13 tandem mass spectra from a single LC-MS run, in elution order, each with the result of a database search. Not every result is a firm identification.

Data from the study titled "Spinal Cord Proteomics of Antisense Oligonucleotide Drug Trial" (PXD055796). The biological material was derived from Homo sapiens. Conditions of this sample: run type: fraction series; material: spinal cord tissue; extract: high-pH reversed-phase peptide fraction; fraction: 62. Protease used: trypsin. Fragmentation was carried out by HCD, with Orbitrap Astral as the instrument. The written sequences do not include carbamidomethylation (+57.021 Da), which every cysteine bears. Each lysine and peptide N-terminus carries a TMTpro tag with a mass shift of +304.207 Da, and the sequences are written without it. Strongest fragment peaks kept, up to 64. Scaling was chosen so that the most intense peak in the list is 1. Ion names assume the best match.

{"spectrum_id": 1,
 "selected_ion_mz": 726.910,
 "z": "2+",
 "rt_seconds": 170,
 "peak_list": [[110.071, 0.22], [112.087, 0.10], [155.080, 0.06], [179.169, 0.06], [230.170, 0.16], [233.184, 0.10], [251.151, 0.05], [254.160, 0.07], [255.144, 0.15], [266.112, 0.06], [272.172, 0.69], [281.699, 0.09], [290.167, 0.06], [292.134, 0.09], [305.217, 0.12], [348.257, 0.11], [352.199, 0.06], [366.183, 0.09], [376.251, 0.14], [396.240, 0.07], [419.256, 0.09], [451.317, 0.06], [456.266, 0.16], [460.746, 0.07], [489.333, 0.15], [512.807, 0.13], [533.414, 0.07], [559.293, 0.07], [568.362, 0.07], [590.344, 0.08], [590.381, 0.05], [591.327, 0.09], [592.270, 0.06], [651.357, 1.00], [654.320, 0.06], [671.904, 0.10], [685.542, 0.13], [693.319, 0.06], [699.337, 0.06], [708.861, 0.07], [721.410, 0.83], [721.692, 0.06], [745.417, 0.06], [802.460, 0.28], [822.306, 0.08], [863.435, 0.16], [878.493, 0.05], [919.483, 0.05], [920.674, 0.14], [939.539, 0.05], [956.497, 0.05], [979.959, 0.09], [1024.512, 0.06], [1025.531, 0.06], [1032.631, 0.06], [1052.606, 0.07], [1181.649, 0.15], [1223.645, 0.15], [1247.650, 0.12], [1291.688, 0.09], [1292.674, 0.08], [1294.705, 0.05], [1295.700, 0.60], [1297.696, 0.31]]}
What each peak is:
110.071 H immonium
112.087 R-NH3 immonium
254.160 y2-H2O
255.144 y2-NH3
272.172 y2
305.217 intact tag
348.257 a1
376.251 b1
489.333 b2
590.381 b3
591.327 b8++
592.270 int PDHLE
651.357 y5
802.460 b5
863.435 y7
1052.606 b7
1181.649 b8
Likeliest peptide: AITPDHLEPR
Confidence: 99%
Calculated monoisotopic mass: 1451.8057 Da | From protein: Collagen alpha-1(VI) chain (COL6A1, P12109) | Position in protein: 190-199 | Species: Homo sapiens | Measured neutral mass: 1451.805 Da

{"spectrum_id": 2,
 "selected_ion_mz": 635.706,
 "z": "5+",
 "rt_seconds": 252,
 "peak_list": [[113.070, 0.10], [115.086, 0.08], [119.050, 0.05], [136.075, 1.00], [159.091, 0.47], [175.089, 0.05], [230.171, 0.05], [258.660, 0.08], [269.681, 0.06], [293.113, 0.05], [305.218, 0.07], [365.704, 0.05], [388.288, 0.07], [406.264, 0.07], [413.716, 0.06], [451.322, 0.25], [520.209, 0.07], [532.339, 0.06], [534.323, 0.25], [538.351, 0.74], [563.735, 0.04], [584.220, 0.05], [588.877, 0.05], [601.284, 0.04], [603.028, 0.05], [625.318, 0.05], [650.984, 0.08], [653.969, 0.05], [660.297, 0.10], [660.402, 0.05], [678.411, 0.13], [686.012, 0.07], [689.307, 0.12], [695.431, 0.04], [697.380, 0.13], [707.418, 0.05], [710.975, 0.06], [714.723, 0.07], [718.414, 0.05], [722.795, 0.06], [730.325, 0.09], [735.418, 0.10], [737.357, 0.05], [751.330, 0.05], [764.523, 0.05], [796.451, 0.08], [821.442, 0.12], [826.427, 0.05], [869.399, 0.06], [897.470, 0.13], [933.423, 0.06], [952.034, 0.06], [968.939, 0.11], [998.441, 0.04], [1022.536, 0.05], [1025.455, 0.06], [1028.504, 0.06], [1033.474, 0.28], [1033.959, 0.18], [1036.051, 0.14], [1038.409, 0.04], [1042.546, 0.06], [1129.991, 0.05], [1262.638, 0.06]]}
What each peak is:
136.075 Y immonium
159.091 W immonium
269.681 y2++
293.113 int YE
305.218 intact tag
406.264 b1
451.322 y1
534.323 b2
538.351 y2
697.380 b3
826.427 b4
897.470 b5
1028.504 b6
Likeliest peptide: TQYEAMASSNM[Oxidation]HEAEEWYRSK via the M+2 peak
Confidence: 75%
Close rivals: TQYEAM[Oxidation]ASSNMHEAEEWYRSK via the M+2 peak [10%]
From protein: Glial fibrillary acidic protein (GFAP, P14136) | Position in protein: 240-260 | Species: Homo sapiens | Measured neutral mass: 3173.494 Da (M+2 peak)

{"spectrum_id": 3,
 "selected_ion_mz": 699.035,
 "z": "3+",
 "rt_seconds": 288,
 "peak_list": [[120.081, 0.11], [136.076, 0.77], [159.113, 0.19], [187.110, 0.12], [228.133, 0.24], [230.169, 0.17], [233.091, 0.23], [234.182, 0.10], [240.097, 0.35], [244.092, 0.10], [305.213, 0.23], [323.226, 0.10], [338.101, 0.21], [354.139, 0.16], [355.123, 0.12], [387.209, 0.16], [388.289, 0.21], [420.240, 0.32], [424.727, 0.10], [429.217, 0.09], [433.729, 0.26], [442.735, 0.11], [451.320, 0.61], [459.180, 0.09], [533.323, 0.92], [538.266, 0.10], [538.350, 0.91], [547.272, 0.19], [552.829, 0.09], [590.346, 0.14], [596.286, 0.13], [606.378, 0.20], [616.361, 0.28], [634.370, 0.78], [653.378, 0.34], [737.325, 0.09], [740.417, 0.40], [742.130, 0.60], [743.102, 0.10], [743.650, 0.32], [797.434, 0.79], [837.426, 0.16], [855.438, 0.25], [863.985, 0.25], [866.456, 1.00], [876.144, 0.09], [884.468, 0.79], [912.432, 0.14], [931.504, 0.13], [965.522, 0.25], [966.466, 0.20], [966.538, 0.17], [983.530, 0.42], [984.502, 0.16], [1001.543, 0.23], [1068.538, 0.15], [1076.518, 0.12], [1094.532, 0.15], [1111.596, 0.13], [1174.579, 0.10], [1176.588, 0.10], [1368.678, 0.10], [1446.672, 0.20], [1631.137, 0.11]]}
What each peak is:
136.076 Y immonium
228.133 int VQ
244.092 int QD
305.213 intact tag
420.240 b1
451.320 y1
459.180 int QQDS
533.323 b2
538.350 y2
547.272 y7-H2O++
606.378 a3
616.361 b3-H2O
634.370 b3
653.378 y3
740.417 y4
797.434 b4
837.426 y5-H2O
855.438 y5
866.456 b5-H2O
884.468 b5
965.522 b6-H2O
966.466 y6-NH3
983.530 b6
1094.532 y7-NH3
1111.596 b7
Likeliest peptide: DLTYSVQQDSDSK via the M+1 peak
Confidence: 99%
Calculated monoisotopic mass: 2093.0774 Da | From protein: A-kinase anchor protein 6 (AKAP6, Q13023) | Position in protein: 86-98 | Species: Homo sapiens | Measured neutral mass: 2094.083 Da (M+1 peak)

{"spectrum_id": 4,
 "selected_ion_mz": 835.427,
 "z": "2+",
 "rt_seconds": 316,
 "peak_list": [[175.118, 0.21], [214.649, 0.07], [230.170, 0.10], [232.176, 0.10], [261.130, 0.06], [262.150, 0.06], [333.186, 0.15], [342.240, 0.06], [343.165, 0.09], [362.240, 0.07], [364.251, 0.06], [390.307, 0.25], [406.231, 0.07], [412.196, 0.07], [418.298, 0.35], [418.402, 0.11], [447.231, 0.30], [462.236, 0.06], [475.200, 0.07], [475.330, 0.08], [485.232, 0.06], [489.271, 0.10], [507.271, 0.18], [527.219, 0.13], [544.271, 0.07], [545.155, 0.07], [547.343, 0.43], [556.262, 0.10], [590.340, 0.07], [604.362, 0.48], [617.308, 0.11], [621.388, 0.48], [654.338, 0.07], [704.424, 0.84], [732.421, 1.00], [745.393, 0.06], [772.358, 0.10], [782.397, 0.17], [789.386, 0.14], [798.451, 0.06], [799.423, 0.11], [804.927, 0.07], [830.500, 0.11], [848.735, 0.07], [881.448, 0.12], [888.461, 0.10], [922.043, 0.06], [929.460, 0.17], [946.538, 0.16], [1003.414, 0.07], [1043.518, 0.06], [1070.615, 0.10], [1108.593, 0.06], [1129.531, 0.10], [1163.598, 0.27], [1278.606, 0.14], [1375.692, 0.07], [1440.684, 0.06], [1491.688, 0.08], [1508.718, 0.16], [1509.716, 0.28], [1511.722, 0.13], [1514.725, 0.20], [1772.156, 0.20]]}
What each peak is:
175.118 y1
262.150 y2
333.186 y3
364.251 a1
447.231 y4
507.271 b2
654.338 b3
772.358 y7-NH3
782.397 b4
789.386 y7
888.461 y8
1108.593 b7
1278.606 y11
Likeliest peptide: SDFQVNLN[Deamidated]NASR
Confidence: 90%
Close rivals: SDFQVNLNN[Deamidated]ASR [5%]
Calculated monoisotopic mass: 1668.8392 Da | From protein: Catenin delta-1 (CTNND1, O60716) | Position in protein: 847-858 | Species: Homo sapiens | Measured neutral mass: 1668.839 Da

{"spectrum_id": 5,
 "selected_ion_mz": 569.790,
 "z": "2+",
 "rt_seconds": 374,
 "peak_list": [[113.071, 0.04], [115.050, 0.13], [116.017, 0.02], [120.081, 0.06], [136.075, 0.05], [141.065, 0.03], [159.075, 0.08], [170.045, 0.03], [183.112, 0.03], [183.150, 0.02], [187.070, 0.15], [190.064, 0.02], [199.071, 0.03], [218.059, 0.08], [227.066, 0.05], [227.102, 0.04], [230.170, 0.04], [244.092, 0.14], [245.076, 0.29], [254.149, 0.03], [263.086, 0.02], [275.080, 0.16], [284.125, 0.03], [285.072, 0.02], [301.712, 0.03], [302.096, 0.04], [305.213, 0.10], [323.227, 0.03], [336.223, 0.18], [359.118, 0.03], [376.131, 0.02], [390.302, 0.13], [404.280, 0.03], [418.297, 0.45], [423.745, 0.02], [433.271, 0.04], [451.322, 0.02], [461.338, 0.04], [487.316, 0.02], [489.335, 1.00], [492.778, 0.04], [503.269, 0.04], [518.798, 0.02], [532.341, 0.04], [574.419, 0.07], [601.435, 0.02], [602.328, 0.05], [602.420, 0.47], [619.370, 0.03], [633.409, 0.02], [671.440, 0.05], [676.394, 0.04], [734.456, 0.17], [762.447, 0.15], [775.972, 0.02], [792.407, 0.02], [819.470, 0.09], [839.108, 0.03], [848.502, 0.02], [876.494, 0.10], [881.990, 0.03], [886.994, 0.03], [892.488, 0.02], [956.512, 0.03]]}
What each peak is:
115.050 int GG
159.075 int GE-CO
187.070 int GE
190.064 int CG-CO
218.059 int CG
244.092 int GGE
245.076 y2-H2O
263.086 y2
275.080 int CGG
302.096 y3-H2O
305.213 intact tag
359.118 y4-H2O
390.302 a1
418.297 b1
461.338 a2
489.335 b2
574.419 a3
602.420 b3
734.456 a4
762.447 b4
819.470 b5
876.494 b6
Likeliest peptide: LALCGGED
Confidence: 98%
Calculated monoisotopic mass: 1137.5661 Da | From protein: Annexin A6 (ANXA6, P08133) | Position in protein: 666-673 | Species: Homo sapiens | Measured neutral mass: 1137.565 Da

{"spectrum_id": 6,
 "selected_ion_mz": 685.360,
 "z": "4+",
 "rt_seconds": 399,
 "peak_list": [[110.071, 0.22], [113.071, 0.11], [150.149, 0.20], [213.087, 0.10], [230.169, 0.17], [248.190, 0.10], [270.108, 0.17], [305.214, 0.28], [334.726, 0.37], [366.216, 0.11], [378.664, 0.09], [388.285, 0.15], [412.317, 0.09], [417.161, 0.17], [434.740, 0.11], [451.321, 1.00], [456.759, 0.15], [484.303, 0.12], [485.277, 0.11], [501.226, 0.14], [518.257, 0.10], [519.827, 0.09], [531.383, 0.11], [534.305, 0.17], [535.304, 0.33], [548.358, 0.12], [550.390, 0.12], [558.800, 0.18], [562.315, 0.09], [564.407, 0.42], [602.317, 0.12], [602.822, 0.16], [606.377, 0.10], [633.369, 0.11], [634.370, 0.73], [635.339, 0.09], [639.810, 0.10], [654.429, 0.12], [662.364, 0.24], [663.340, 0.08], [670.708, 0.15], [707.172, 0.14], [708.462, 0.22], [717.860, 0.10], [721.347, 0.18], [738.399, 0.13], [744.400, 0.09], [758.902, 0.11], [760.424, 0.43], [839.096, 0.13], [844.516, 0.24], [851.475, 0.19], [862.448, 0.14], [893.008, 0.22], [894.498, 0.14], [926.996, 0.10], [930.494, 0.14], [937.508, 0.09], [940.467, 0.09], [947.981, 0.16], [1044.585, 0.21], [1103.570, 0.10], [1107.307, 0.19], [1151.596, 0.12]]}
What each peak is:
270.108 int GPD
305.214 intact tag
451.321 y1
535.304 b2
564.407 y2
606.377 a3
634.370 b3
639.810 y10-NH3++
708.462 y4
717.860 y11-NH3++
844.516 b5
947.981 y15++
1044.585 b7
1151.596 y8
Likeliest peptide: TEVPLAEN[Deamidated]QRSGPDCAGSLK
Confidence: 55%
Close rivals: TEVPLAENQ[Deamidated]RSGPDCAGSLK [25%]
Measured neutral mass: 2737.411 Da

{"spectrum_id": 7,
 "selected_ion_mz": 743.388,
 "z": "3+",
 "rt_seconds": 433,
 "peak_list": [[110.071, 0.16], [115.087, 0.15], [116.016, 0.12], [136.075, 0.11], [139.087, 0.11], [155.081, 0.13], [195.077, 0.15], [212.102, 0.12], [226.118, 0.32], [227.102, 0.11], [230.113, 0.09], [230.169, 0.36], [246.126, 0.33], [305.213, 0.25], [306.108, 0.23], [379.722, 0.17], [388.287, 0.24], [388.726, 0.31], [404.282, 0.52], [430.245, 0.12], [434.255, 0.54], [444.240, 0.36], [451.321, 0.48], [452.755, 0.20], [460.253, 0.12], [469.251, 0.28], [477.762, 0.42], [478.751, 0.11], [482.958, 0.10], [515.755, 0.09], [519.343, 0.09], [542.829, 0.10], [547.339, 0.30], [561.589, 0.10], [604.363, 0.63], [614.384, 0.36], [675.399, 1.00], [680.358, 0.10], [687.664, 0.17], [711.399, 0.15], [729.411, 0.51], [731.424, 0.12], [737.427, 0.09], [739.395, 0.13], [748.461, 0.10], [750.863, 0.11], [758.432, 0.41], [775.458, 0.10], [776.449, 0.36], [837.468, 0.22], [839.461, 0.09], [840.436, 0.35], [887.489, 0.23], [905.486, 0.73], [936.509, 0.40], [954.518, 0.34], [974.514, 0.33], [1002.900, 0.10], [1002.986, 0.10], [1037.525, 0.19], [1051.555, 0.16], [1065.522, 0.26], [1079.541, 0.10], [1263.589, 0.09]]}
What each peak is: no ion series assigned
Likeliest peptide: no reliable match
Measured neutral mass: 2227.142 Da

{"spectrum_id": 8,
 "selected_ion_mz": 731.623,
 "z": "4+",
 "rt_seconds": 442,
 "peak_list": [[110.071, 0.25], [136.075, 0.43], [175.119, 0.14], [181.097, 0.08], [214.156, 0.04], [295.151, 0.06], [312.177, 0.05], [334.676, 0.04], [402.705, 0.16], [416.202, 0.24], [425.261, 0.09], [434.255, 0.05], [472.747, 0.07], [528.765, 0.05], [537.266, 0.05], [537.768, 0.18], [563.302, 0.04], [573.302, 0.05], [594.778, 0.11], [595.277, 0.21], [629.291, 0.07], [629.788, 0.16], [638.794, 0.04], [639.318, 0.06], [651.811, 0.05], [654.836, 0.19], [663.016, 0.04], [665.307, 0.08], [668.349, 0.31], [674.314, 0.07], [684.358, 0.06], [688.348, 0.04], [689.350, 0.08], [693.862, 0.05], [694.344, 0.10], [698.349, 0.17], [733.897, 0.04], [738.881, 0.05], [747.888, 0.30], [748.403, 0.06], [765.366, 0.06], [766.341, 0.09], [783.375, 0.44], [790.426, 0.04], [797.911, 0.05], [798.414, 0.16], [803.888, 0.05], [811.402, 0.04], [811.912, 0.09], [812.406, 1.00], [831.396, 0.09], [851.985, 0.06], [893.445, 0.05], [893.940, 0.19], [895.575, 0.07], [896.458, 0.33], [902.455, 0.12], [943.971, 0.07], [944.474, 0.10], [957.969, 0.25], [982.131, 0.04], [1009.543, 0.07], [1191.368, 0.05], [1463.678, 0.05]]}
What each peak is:
110.071 H immonium
136.075 Y immonium
175.119 y1
295.151 y2-NH3
312.177 y2
334.676 y6++
425.261 y3
573.302 b7++
654.836 b8++
668.349 y6
689.350 b9-H2O++
698.349 b9++
738.881 b10-H2O++
747.888 b10++
765.366 y7-H2O
766.341 y7-NH3
783.375 y7
803.888 b11-NH3++
812.406 b11++
893.940 b12++
896.458 y8
957.969 b13++
1009.543 y9
Likeliest peptide: CERPLQGYSVEYQLLN[Deamidated]GGELHR
Confidence: 99%
Calculated monoisotopic mass: 2922.4619 Da | From protein: Integrin beta-4 (ITGB4, P16144) | Position in protein: 1553-1574 | Species: Homo sapiens | Measured neutral mass: 2922.463 Da

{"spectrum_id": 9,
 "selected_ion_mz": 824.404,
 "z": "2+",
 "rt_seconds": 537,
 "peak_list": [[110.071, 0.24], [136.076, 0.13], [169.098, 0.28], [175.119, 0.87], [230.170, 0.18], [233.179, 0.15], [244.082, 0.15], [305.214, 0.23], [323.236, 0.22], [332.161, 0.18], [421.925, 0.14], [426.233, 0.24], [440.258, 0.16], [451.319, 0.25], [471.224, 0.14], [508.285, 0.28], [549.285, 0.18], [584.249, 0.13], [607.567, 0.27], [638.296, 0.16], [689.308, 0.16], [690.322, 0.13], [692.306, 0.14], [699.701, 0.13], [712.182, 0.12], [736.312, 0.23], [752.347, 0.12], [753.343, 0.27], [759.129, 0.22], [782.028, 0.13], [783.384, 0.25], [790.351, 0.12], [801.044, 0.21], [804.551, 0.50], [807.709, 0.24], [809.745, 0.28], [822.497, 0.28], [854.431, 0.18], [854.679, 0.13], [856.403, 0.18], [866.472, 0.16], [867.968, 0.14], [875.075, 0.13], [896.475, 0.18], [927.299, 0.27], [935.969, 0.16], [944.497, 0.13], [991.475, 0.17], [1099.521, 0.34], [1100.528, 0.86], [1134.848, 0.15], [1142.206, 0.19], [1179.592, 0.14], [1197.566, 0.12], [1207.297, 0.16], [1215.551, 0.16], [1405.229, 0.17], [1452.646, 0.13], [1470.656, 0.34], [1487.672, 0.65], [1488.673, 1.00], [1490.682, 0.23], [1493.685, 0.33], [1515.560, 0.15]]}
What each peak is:
136.076 Y immonium
175.119 y1
305.214 intact tag
549.285 b2
584.249 y4
752.347 y6
783.384 b4
896.475 b5
1099.521 y9
Likeliest peptide: EDFSLPAYMDR
Confidence: 65%
Measured neutral mass: 1646.793 Da

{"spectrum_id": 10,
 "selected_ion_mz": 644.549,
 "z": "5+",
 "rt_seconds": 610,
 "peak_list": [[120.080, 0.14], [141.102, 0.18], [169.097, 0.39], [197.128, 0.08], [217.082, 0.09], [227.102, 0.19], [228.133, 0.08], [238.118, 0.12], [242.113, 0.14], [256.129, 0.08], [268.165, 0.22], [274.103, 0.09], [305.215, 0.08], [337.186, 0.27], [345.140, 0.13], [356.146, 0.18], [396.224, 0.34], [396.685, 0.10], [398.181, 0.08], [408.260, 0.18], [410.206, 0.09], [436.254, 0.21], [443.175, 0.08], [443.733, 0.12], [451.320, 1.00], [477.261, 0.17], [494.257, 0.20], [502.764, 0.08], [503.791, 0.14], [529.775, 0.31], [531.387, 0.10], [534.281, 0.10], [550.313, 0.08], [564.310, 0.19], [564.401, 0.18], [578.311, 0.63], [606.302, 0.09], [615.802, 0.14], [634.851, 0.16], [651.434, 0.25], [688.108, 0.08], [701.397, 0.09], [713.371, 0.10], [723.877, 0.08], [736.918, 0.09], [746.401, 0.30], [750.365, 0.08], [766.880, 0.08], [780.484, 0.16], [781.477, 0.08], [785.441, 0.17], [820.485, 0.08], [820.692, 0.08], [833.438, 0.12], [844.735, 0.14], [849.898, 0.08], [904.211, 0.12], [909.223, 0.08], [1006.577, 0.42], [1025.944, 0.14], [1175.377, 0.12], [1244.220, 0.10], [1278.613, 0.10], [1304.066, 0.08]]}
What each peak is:
238.118 int PAS-H2O
256.129 int PAS
268.165 int VPA
274.103 int GDT
305.215 intact tag
337.186 int PAPA
345.140 int TAGD
356.146 int PEE
396.224 int PAVQ
436.254 int PAPAV
443.175 int PEES
451.320 y1
477.261 b2
503.791 y6++
550.313 a3
564.310 int PAPAVQ
564.401 y2
578.311 b3
651.434 y3
701.397 y10++
736.918 y11++
746.401 b5
780.484 y4
785.441 y12++
833.438 b6
1006.577 y6
Likeliest peptide: GDTPASATAGDTLSVPAPAVQPEESLK via the M+1 peak
Confidence: 90%
Calculated monoisotopic mass: 3216.7011 Da | From protein: Isoform 2 of MICOS complex subunit MIC60 (IMMT, Q16891-2) | Position in protein: 133-159 | Species: Homo sapiens | Measured neutral mass: 3217.709 Da (M+1 peak)

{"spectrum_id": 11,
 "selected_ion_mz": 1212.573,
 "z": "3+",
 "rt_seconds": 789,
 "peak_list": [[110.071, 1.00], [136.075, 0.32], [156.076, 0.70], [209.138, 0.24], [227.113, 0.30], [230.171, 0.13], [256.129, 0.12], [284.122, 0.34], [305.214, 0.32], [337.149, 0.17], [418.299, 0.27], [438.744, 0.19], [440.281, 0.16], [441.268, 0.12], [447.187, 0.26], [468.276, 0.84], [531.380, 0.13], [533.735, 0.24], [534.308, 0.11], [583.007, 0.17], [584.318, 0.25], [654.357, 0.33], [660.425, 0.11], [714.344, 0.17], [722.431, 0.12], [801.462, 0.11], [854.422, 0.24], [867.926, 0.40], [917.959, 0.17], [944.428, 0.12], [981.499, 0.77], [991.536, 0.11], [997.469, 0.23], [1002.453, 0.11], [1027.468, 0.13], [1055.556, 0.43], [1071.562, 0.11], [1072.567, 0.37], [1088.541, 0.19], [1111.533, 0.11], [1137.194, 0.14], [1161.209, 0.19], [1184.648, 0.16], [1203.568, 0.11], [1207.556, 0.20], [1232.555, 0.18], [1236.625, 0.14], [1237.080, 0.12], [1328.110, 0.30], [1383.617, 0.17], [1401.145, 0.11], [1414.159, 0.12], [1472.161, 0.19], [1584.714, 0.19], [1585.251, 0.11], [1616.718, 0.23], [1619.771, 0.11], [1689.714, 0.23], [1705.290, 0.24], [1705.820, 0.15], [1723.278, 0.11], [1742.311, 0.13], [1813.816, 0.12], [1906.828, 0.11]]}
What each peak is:
110.071 H immonium
136.075 Y immonium
156.076 y1
227.113 y2
284.122 int EPG
305.214 intact tag
440.281 a1
447.187 int PGEY
468.276 b1
584.318 y5
654.357 b2
867.926 b12++
981.499 b5
1055.556 y9
1111.533 b16++
1328.110 y23++
1383.617 y24-H2O++
1584.714 y27++
1689.714 y14
1705.290 b26++
Likeliest peptide: YWPTEPGEYAVHVICDDEDIRDSPFIAH
Confidence: 90%
Calculated monoisotopic mass: 3634.6999 Da | From protein: Filamin-C (FLNC, Q14315) | Position in protein: 630-657 | Species: Homo sapiens | Measured neutral mass: 3634.697 Da

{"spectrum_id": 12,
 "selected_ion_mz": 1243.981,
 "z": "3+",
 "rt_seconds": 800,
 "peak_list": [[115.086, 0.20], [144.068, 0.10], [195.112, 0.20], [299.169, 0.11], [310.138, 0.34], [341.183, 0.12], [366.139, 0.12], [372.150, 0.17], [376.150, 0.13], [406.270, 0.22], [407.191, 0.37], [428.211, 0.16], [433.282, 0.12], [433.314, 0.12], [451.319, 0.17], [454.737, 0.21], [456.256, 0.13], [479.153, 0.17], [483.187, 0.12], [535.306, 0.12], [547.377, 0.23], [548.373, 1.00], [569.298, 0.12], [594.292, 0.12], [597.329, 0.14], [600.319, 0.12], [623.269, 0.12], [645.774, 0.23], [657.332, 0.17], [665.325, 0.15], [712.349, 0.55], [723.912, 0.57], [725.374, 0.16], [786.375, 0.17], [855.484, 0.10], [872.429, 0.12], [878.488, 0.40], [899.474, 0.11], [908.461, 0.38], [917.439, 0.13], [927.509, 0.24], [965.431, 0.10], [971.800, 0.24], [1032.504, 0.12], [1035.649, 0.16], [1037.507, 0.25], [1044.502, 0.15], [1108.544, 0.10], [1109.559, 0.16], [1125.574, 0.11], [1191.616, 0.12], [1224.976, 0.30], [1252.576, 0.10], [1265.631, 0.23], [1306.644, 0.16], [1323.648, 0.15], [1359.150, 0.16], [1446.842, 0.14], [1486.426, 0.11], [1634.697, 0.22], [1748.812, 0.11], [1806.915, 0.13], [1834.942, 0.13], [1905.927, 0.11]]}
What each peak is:
310.138 int PPD
376.150 int YDP
406.270 a1
407.191 int PPPD
428.211 int GEQI
451.319 y1
456.256 int VEAR
548.373 y2
597.329 b2
712.349 b3
723.912 y10++
725.374 b10++
878.488 y13++
908.461 b5
1035.649 y6
1037.507 b6
1108.544 b7
1446.842 y10
Likeliest peptide: EYDPVEARQGQ[Deamidated]DAIPPPDPGEQIFNLPK
Confidence: 50%
Close rivals: EYDPVEARQGQDAIPPPDPGEQIFNLPK via the M+1 peak [30%]; EYDPVEARQ[Deamidated]GQDAIPPPDPGEQIFNLPK [10%]
From protein: Microtubule-associated protein RP/EB family member 2 (MAPRE2, Q15555) | Position in protein: 166-193 | Species: Homo sapiens | Measured neutral mass: 3728.921 Da

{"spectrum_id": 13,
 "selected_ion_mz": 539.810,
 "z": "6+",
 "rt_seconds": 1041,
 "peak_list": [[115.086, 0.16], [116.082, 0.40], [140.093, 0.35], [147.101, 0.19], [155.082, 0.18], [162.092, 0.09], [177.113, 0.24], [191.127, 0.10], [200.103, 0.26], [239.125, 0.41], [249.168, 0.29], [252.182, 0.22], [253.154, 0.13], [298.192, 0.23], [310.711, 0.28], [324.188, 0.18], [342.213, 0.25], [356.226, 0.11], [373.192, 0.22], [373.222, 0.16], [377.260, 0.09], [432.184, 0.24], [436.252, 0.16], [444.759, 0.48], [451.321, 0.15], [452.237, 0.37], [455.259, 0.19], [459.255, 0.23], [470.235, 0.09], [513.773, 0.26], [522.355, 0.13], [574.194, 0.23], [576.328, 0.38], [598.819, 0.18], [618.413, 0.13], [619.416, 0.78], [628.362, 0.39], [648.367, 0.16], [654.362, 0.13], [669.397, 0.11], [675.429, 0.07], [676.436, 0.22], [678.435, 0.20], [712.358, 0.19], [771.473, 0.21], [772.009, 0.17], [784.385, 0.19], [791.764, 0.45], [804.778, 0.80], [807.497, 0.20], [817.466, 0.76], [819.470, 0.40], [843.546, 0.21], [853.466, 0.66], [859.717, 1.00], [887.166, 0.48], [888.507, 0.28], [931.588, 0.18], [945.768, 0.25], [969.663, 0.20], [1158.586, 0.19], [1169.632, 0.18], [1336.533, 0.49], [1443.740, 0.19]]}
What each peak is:
451.321 y1
522.355 y2
576.328 b3
619.416 y3
676.436 y4
817.466 b6
888.507 b7
931.588 y7
Likeliest peptide: AAEAVAAAVGTGATTAAVMAAAGIAAIGPAK via the M+1 peak
Confidence: 90%
Calculated monoisotopic mass: 3231.8146 Da | From protein: Microtubule-associated protein 1B (MAP1B, P46821) | Position in protein: 791-821 | Species: Homo sapiens | Measured neutral mass: 3232.816 Da (M+1 peak)